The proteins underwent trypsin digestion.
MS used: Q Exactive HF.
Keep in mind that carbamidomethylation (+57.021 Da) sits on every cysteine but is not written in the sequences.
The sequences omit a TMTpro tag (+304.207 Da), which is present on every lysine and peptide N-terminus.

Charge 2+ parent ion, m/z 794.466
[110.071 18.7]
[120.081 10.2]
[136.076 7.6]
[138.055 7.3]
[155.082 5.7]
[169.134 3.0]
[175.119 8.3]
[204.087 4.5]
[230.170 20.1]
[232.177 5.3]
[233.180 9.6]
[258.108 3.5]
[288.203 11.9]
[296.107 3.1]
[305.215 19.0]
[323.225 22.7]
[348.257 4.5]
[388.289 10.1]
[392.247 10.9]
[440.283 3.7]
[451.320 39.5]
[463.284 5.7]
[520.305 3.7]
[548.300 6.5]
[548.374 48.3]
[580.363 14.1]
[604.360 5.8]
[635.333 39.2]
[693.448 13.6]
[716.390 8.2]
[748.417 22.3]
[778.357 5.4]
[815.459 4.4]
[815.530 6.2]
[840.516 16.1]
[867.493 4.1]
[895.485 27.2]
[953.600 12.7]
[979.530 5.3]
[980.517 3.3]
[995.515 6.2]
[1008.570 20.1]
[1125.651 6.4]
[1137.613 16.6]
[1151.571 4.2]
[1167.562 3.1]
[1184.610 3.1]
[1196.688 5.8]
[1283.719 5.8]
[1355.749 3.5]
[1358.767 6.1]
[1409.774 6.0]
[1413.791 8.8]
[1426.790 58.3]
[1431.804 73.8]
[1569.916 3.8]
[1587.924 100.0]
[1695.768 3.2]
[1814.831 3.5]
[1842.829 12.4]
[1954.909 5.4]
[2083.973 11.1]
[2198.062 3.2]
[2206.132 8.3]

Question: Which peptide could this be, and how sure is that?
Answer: SAGDIFLEK - firm

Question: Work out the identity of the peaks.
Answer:
120.08,immonium F
305.22,whole tag
392.25,b1
451.32,y1
463.28,b2
520.31,b3
580.36,y2
635.33,b4
693.45,y3
748.42,b5
840.52,y4
867.49,a6
895.49,b6
953.60,y5
1008.57,b7
1125.65,y7
1137.61,b8
1196.69,y8
1587.92,prec

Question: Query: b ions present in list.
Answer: b1, b2, b3, b4, b5, b6, b7 and b8.